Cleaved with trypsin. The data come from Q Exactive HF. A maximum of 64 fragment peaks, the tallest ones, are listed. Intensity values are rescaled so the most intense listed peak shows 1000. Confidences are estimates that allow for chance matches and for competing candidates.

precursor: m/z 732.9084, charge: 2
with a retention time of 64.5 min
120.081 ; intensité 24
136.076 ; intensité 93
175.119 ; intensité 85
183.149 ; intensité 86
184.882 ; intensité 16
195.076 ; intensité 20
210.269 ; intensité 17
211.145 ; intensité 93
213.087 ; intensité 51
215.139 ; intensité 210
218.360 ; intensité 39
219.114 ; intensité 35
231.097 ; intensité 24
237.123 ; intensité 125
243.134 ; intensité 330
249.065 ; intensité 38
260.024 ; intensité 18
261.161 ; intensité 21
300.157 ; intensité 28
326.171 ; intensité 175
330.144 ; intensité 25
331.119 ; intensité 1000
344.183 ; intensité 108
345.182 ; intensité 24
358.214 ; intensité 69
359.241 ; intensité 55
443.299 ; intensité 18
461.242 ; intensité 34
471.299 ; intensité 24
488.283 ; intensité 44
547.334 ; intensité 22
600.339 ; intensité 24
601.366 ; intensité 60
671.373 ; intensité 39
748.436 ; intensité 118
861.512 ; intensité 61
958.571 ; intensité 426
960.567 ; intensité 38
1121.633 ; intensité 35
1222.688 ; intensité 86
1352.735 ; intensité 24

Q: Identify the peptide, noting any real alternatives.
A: IETYPLFLEAIR - very strong, 99%

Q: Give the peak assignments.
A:
ion	m/z
imm. F	120.081
imm. Y	136.076
y1	175.119
PL-CO internal	183.149
PL internal	211.145
ET-H2O internal	213.087
a2	215.139
ET internal	231.097
b2	243.134
LF internal	261.161
b3-H2O	326.171
b3	344.183
PLF internal	358.214
y3	359.241
FLEA internal	461.242
PLFL internal	471.299
y4	488.283
PLFLE internal	600.339
y5	601.366
PLFLEA internal	671.373
y6	748.436
y7	861.512
y8	958.571
y9	1121.633
y10	1222.688

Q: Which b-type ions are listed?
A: b2 and b3.

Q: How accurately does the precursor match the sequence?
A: Theory gives m/z 732.9085; the error is then -0.1 ppm.

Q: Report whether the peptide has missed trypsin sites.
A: Zero.